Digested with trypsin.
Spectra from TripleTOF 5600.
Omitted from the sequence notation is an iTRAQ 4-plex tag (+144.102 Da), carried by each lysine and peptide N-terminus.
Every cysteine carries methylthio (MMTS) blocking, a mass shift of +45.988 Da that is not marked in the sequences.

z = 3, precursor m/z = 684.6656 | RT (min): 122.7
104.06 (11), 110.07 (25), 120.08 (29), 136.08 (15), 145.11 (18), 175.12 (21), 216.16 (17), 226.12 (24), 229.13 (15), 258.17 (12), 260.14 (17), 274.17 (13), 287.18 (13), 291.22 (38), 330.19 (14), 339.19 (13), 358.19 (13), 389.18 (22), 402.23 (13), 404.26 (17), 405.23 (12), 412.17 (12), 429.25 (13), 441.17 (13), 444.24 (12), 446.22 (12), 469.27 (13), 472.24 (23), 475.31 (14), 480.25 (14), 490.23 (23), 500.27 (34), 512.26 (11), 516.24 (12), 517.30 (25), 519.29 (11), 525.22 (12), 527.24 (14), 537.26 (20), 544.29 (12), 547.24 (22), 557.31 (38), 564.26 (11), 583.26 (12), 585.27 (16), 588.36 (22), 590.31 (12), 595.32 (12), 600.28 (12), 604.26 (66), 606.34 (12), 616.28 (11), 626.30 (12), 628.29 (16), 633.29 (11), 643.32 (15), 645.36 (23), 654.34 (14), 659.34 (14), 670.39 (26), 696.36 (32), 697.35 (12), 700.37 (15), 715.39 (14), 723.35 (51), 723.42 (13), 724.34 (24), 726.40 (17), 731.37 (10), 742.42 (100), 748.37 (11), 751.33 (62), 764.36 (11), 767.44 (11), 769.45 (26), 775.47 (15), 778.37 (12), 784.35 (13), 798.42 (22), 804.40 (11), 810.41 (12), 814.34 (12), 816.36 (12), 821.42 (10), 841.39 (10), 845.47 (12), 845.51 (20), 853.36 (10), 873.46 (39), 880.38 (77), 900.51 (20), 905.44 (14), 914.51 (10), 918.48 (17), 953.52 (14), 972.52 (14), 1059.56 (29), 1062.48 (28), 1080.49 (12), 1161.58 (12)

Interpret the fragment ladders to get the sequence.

The precursor at m/z 684.6656 with charge 3+ has a neutral mass of 2050.975 Da.

y ions in order from the C-terminus, measured from water plus a proton (19.018):
y1 175.12: +156.10 = R
y(n) 517.30: +342.18 = a gap that could be R + W
y(n) 645.36: +128.06 = Q
y(n) 742.42: +97.06 = P
y(n) 873.46: +131.04 = M
y(n) 972.52: +99.06 = V
y(n) 1059.56: +87.04 = S
From the last y ion up to MH+: 992.42 = an unread stretch

Reading from the N-terminal end, the b series starts at a proton (1.007):
b1 260.14: +259.13 = D with the terminal +144.10
b2 389.18: +129.04 = E
b3 490.23: +101.05 = T
b4 547.24: +57.01 = G
b5 604.26: +57.02 = G
b6 751.33: +147.07 = F
b7 880.38: +129.05 = E
b9 1080.49: +200.11 = a gap that could be L/I + S, or T + V

The complement of y 1059.56 lies 113.05 from b 880.38: L/I

From these steps alone: DETGGFELSVMPQ[342.18 Da]R. Each L may be isoleucine.

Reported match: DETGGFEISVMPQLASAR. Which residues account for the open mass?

342.18 Da is LASA, whose residues add up to 342.190.
The whole peptide comes to 2051.012 Da, against 2050.975 measured.

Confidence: 0.99
Peak annotations: 120.08 = imm(F); 175.12 = y1; 229.13 = y2-NH3; 260.14 = b1; 389.18 = b2; 490.23 = b3; 500.27 = y5-NH3; 517.30 = y5; 547.24 = b4; 604.26 = b5; 645.36 = y6; 742.42 = y7; 751.33 = b6; 873.46 = y8; 880.38 = b7; 972.52 = y9; 1059.56 = y10; 1062.48 = b9-H2O; 1080.49 = b9; 1161.58 = b10-H2O